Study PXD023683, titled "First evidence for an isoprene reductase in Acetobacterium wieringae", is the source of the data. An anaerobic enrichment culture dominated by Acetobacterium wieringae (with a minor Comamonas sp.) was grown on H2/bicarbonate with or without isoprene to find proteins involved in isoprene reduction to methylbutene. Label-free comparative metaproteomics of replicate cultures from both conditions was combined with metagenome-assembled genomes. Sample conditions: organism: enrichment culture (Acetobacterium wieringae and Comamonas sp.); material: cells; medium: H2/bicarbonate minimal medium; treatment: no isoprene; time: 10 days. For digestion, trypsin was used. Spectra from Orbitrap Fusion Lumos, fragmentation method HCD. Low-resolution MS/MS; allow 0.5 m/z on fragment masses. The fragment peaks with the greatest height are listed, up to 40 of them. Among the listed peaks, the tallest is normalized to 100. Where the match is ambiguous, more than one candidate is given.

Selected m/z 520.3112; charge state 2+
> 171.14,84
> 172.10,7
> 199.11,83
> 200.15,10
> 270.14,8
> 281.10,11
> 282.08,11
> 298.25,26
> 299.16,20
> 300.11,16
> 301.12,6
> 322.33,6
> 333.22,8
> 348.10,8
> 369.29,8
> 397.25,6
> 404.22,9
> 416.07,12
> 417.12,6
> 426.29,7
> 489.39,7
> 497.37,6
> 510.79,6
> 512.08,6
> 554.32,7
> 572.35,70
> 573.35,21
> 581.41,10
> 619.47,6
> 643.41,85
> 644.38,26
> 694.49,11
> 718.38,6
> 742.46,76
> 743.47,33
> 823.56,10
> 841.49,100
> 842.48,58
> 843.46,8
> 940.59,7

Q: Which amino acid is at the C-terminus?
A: It is lysine (K).

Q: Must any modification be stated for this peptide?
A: No, nothing to report.

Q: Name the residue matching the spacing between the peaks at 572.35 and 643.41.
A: The interval measures 71.06 and matches alanine (A), residue mass 71.04.

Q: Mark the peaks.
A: y(9)+ at 841.49; y(7)+ at 643.41; a(2)+ at 171.14; b(2)+ at 199.11; y(8)+ at 742.46; y(6)+ at 572.35; y(9)+ iso1 at 842.48; y(8)+ iso1 at 743.47; y(7)+ iso1 at 644.38; b(3)+ at 298.25; y(6)+ iso1 at 573.35; y(9)-H2O+ at 823.56; y(4)+ at 404.22; y(3)+ at 333.22; a(3)+ at 270.14; a(4)+ at 369.29; y(6)-H2O+ at 554.32; y(10)+ at 940.59; y(7)++ at 322.33; b(4)+ at 397.25

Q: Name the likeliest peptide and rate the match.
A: VVVVAPAAGEK, firm

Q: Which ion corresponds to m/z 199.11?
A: The identity of the m/z 199.11 peak is b(2)+: the first 2 residues (VV), charge 1+.

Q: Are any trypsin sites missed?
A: None.

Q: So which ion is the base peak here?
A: The peak at m/z 841.49 comes from y(9)+, that is, the last 9 residues (VVAPAAGEK), charge 1+.